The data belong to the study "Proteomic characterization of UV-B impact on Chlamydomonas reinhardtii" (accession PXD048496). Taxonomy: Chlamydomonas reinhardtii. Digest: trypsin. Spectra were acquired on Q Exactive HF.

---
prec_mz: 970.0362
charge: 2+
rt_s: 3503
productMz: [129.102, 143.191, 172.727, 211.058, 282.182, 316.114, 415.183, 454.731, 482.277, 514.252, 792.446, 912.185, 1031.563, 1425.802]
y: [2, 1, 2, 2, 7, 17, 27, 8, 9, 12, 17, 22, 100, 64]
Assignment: (fo)-TGEVVPLAIPAAPAAAPTHK
Match confidence: outside chance, 35%
Precursor neutral mass: 1938.058 Da
Assigned peaks: y4 = 482.277, y11 = 1031.563, b3 = 316.114, b4 = 415.183, b5 = 514.252, y1-H2O = 129.102, internal PLA = 282.182